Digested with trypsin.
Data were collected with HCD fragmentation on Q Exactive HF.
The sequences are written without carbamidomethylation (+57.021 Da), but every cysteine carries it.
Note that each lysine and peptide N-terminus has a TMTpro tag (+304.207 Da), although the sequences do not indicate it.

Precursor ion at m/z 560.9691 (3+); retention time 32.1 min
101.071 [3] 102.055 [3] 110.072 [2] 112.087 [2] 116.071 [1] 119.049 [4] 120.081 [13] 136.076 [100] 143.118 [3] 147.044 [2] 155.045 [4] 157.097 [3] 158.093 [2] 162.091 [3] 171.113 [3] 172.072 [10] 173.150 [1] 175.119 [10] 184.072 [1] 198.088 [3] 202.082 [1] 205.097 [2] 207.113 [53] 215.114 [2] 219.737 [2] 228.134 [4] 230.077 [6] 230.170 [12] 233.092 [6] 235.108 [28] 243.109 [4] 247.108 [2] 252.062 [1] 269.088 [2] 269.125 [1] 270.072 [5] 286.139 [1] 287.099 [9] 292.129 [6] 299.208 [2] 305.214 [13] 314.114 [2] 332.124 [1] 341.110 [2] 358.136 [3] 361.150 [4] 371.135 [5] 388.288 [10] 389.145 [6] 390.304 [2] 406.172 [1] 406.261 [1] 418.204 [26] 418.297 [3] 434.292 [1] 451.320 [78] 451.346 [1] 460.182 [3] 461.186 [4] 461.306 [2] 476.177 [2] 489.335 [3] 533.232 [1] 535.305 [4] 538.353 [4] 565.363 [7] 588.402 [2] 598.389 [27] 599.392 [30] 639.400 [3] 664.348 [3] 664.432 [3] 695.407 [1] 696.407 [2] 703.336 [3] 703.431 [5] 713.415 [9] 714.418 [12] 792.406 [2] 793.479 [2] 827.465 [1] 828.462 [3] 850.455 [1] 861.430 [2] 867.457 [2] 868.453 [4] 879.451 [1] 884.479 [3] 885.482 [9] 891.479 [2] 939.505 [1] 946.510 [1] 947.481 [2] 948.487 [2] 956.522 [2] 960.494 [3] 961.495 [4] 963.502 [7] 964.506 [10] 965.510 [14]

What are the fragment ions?
y1 (451.320) | y2 (538.353) | y3 (639.400) | b1 (406.261) | b2 (535.305) | b3 (664.348) | b4 (792.406) | y1-NH3 (434.292) | b5-H2O (861.430) | immonium Q (101.071) | immonium E (102.055) | immonium Y (136.076) | intact tag (305.214)

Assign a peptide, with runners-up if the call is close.
TEEQSYTSK [99%]

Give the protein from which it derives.
Clathrin interactor EPSIN 1 (EPSIN1, Q8VY07), residues 218 to 226; it is shared, with other genes numbering 2.

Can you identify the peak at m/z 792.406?
The ion b4 gives the peak at m/z 792.406; it corresponds to the first 4 residues (TEEQ), charge 1+.

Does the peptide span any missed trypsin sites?
No missed sites.